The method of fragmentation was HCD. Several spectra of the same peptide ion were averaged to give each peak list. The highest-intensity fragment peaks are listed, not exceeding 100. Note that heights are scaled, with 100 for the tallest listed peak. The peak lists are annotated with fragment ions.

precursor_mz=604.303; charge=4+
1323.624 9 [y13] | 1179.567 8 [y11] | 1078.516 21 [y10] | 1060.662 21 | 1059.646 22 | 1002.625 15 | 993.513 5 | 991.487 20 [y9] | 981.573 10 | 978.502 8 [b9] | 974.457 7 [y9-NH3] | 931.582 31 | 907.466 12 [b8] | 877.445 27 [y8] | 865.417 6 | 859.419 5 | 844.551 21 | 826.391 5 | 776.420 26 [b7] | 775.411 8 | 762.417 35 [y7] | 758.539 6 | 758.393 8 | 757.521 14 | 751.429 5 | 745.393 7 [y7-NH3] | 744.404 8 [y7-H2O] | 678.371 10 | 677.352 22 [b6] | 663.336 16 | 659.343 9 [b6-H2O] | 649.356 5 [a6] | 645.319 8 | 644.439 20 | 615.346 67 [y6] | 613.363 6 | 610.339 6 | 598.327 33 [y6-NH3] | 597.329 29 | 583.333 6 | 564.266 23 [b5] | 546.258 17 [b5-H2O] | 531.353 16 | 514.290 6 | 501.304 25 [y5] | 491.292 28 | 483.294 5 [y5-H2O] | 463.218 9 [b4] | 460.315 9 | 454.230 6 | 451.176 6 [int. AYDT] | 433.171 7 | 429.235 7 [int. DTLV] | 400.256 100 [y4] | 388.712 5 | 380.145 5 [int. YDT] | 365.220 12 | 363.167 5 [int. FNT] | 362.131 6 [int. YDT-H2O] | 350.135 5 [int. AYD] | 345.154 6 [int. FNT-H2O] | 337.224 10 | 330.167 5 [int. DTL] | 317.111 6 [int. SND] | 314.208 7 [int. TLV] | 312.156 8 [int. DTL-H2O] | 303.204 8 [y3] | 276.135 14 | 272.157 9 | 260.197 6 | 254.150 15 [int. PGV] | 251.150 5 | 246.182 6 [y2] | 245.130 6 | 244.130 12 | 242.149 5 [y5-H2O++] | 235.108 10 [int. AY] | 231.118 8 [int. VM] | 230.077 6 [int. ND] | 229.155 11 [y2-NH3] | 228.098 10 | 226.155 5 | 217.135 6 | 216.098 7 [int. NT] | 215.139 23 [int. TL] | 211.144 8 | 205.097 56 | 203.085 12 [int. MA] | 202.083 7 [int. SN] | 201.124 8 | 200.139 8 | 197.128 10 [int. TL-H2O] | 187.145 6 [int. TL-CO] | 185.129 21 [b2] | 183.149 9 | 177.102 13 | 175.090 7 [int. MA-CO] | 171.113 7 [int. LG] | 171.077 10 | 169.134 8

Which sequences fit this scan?
IAYDTLVMALGSTSNDFNTPGVK (firm)